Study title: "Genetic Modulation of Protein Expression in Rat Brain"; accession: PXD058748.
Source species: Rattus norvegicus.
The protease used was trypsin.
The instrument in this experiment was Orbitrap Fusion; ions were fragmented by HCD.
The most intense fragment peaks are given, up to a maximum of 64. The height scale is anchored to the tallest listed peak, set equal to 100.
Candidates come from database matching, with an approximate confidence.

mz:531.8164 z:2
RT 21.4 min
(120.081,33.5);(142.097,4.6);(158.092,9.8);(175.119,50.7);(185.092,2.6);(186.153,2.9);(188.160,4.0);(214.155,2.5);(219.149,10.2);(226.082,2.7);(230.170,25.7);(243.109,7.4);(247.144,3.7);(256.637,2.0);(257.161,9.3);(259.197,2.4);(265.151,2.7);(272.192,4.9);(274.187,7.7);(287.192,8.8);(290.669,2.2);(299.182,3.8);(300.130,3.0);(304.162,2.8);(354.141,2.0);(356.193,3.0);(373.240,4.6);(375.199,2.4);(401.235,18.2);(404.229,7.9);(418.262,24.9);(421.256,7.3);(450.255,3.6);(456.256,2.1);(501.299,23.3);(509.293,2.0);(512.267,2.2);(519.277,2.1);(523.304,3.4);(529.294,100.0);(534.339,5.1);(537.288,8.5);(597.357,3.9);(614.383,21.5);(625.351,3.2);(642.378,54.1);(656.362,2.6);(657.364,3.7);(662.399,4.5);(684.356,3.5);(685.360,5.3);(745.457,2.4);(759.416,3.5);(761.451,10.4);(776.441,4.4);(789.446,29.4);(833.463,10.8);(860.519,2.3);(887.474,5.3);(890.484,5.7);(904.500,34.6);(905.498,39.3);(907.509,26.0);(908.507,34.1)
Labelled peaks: {"175.119": "y1", "274.187": "y2", "421.256": "y3", "534.339": "y4", "662.399": "y5", "776.441": "y6", "287.192": "b1", "401.235": "b2", "529.294": "b3", "642.378": "b4", "789.446": "b5", "158.092": "y1-17", "257.161": "y2-17", "404.229": "y3-17", "759.416": "y6-17", "512.267": "b3-17", "625.351": "b4-17", "259.197": "a1", "373.240": "a2", "501.299": "a3", "614.383": "a4", "761.451": "a5", "523.304": "parent-17^2", "219.149": "int(FV-28)", "243.109": "int(NQ)", "247.144": "int(FV)", "356.193": "int(NQI)", "120.081": "Imm-F", "230.170": "whole tag"}
Putative peptide: (+229.16)-GNQIFVR
Match confidence: confident
Next best: none close
Molecular formula: C45[13C]4H80N13[15N]O12
Precursor error: -0.2 ppm
Explained intensity: 64%
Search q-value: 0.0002